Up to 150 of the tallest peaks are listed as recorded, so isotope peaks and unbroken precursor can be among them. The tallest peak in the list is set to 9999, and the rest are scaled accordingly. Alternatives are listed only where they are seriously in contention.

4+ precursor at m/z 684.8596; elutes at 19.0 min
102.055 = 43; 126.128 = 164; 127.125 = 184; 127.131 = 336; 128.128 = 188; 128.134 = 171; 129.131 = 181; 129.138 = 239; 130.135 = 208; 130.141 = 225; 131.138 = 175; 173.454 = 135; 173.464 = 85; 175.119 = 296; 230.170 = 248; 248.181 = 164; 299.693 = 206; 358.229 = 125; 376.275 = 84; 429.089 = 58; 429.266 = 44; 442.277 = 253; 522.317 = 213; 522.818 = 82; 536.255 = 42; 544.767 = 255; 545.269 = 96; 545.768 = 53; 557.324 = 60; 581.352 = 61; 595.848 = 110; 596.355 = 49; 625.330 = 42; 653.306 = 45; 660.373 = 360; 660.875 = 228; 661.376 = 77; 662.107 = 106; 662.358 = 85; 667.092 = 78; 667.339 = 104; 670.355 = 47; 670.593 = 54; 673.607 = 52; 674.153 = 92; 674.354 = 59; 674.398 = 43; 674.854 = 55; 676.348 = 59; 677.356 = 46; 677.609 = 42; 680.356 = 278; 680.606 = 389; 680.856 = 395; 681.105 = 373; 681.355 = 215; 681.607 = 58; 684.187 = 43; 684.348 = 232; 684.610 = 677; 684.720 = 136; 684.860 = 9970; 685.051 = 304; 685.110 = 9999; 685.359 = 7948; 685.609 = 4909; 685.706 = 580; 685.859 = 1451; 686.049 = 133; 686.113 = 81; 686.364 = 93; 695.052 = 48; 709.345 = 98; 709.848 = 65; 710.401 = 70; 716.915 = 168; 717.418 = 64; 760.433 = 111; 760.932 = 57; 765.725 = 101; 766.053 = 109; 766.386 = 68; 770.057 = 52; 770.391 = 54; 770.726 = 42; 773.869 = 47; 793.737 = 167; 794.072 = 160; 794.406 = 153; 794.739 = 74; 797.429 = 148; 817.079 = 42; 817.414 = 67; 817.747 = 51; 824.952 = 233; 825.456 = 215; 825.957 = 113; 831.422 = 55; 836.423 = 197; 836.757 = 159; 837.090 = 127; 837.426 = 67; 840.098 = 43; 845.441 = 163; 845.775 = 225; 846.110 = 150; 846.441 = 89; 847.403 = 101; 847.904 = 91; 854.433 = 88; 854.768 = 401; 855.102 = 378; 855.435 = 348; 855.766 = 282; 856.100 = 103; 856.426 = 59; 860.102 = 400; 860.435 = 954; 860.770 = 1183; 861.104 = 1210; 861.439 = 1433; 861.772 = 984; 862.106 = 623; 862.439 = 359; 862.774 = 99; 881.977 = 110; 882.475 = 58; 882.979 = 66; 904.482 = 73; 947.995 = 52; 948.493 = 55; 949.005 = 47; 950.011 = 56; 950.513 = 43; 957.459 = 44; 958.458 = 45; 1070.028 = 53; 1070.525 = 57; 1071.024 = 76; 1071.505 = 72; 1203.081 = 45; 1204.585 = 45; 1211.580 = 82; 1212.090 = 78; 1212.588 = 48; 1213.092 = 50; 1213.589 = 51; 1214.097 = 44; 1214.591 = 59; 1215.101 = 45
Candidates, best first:
1. [+229.1629]-QAQEK[+229.1629]FELSENC[+57.0215]SERPGLR | 0.99
Modifications: a TMT 6/10/11-plex tag on the N-terminus, a TMT 6/10/11-plex tag on K5 and carbamidomethylation on C12; Mass error: +1.0 ppm; Protein match: Dynactin subunit 1 (DCTN1, Q14203); Protein positions: 625-643; Organism: Homo sapiens
Fragment annotation: y1+ 175.119 | y4+ 442.277 | y5++ 299.693 | y9++ 544.767 | y12++ 709.345 | y13++ 773.869 | y14++ 847.403 | y17+++ 770.057 | y18+++ 793.737 | b1+ 358.229 | b2+ 429.266 | b3+ 557.324 | b5++ 522.317 | b6++ 595.848 | b7++ 660.373 | b8++ 716.915 | b9++ 760.433 | b10++ 824.952 | b11++ 881.977 | b14++ 1070.028 | b15+++ 765.725 | b17+++ 817.079 | b18+++ 854.768 | y5-NH3+ 581.352 | y6-NH3+ 710.401 | y7-NH3+ 797.429 | y8-NH3+ 957.459 | y9-NH3+ 1071.505 | y9-NH3++ 536.255 | prec-H2O++++ 680.356 | prec-NH3++++ 680.606 | prec++++ 684.860 | imm(E) 102.055 | tag ion 230.170 | reporter 126.128 | reporter 127.125 | reporter 127.131 | reporter 128.128 | reporter 128.134 | reporter 129.131 | reporter 129.138 | reporter 130.135 | reporter 130.141 | reporter 131.138 | b5++ iso1 522.818 | y9++ iso1 545.269 | y9++ iso2 545.768 | b6++ iso1 596.355 | b7++ iso1 660.875 | b7++ iso2 661.376 | prec-NH3++++ iso1 680.856 | prec-NH3++++ iso2 681.105 | prec-NH3++++ iso3 681.355 | prec++++ iso1 685.110 | prec++++ iso2 685.359 | prec++++ iso3 685.609 | y12++ iso1 709.848 | b8++ iso1 717.418 | b9++ iso1 760.932 | b15+++ iso1 766.053 | b15+++ iso2 766.386 | y17+++ iso1 770.391 | y17+++ iso2 770.726 | y18+++ iso1 794.072 | y18+++ iso2 794.406 | y18+++ iso3 794.739 | b17+++ iso1 817.414 | b17+++ iso2 817.747 | b10++ iso1 825.456 | b10++ iso2 825.957 | y14++ iso1 847.904 | b18+++ iso1 855.102 | b18+++ iso2 855.435 | b18+++ iso3 855.766 | b11++ iso1 882.475 | b11++ iso2 882.979 | y8-NH3+ iso1 958.458 | b14++ iso1 1070.525 | b14++ iso2 1071.024

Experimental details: Species of origin: Homo sapiens. The study asks why semen from a short ejaculatory abstinence gives better sperm quality and IVF outcomes. Normal men gave a semen sample after 3–7 days of abstinence and a second one after 1–3 hours, and sperm proteomes and protein lysine modifications were compared between the two abstinence periods. Sample conditions: material: sperm from semen; clinical group: normal. Proteolysis: trypsin. Peptides were fragmented with HCD and the spectra were recorded on Orbitrap Fusion.